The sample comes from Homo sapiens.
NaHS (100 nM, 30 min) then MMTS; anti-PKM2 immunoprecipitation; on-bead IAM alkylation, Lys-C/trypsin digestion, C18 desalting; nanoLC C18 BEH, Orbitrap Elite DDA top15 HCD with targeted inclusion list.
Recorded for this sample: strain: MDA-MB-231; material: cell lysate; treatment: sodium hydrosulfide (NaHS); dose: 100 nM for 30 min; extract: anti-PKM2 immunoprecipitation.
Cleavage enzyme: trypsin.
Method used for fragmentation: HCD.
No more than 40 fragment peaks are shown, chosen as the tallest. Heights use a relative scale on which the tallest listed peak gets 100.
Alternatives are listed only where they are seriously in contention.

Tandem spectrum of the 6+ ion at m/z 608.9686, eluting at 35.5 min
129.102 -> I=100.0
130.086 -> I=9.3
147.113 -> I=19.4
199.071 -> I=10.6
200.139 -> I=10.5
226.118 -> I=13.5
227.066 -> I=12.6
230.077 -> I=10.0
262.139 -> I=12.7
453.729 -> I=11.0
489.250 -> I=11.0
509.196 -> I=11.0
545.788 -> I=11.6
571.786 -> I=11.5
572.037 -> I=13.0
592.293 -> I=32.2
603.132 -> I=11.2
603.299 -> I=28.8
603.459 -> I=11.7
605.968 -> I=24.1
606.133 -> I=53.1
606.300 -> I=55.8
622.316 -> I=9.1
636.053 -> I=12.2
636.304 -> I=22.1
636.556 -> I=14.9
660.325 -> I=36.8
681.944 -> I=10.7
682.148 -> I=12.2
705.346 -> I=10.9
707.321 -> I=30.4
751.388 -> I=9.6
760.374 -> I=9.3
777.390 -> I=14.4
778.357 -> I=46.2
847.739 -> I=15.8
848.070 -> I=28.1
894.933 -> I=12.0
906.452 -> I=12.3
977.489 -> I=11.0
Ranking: {"EDGNKPGKEDGNGVHVVKPGDTVNDIAKAN[+0.9840]GTTADK": 0.90}
Chemical formula: C151H246N46O59
Calculated mass: 3647.7663 Da
Explained intensity: 72%
Species: Staphylococcus aureus
Measured neutral mass: 3647.768 Da
Peak labels:
y1-H2O: 129.102
y1-NH3: 130.086
y1: 147.113
int. AK: 200.139
b2-H2O: 227.066
int. ND: 230.077
y2: 262.139
y9²⁺: 453.729
y10²⁺: 489.250
y11²⁺: 545.788
y6: 592.293
y12²⁺: 603.299
p-H2O⁶⁺: 605.968
p-NH3⁶⁺: 606.133
p-NH3⁶⁺ isotope: 606.300
y13²⁺: 660.325
y7: 707.321
y22³⁺: 751.388
b23³⁺: 777.390
y8: 778.357
y18²⁺: 894.933
y9: 906.452
y10: 977.489